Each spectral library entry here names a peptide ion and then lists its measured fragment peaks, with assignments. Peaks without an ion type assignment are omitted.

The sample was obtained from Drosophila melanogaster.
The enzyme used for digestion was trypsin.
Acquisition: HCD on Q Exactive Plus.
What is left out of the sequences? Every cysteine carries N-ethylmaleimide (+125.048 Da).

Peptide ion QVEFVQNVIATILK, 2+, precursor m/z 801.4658
120.081 999 imm F
129.102 136 y1-H2O
130.086 67 y1-NH3
147.113 189 y1
187.144 44 internal TI-CO
199.181 84 internal IL-CO
200.139 65 a2
211.108 162 b2-NH3
215.139 46 internal TI
227.176 54 internal IL
228.134 102 b2
260.197 174 y2
277.118 161 internal EF
340.150 589 b3-NH3
342.177 54 internal VQN
373.282 95 y3
455.261 58 internal QNVI
474.329 178 y4
487.219 693 b4-NH3
545.367 248 y5
586.289 216 b5-NH3
658.450 349 y6
757.518 136 y7
828.391 94 b7-NH3
871.563 438 y8
927.460 249 b8-NH3
982.596 132 y9-NH3
999.621 732 y9
1098.689 370 y10
Estimated probability: 99%

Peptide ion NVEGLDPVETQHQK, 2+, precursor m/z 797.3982
110.071 144 imm H
129.102 230 y1-H2O
147.113 121 y1
186.124 474 a2
214.119 283 b2
400.182 217 b4
415.182 257 internal EGLD
483.755 94 y8++
628.294 164 b6
641.337 122 y5
681.837 99 y12-H2O++
690.842 113 y12++
770.378 103 y6
966.500 999 y8
1081.527 510 y9
1251.627 211 y11
1380.678 135 y12
Estimated probability: 99%